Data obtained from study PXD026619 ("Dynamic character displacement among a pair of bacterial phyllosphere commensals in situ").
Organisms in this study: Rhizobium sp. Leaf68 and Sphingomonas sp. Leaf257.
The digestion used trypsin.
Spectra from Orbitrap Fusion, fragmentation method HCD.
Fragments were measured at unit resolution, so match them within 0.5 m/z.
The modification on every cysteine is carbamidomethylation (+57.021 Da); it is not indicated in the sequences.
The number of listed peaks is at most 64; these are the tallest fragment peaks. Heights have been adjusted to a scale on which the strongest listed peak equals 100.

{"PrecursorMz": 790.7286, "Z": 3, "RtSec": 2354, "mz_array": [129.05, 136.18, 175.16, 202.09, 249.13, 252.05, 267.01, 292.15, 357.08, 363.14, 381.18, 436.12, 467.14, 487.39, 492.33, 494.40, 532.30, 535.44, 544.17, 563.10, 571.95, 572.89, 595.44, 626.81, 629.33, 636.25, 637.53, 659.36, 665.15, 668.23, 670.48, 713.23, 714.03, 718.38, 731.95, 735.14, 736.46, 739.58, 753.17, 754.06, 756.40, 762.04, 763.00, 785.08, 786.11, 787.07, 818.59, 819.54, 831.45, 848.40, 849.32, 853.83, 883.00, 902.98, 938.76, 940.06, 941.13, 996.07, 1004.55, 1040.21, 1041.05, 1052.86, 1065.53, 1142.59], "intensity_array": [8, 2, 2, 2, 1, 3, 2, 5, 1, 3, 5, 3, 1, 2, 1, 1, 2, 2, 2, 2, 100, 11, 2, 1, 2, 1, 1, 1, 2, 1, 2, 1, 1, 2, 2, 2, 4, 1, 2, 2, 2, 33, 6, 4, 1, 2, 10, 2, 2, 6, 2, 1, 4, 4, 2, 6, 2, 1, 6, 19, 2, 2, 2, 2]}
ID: YKAENELPPADPGREESQIAR
Estimated probability: 99%
Modified residues: none
Formula: C101H160N30O36
Theoretical neutral mass: 2369.1612 Da
Bonds covered: 10 of 20
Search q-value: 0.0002
Matched peaks: 175.16 y1, 571.95 y10^2, 629.33 y11^2, 762.04 y14^2, 818.59 y15^2, 883.00 y16^2, 940.06 y17^2, 1004.55 y18^2, 1040.21 y19^2, 736.46 y20^3, 292.15 b2, 363.14 b3, 735.14 b6, 848.40 b7, 849.32 b7 13C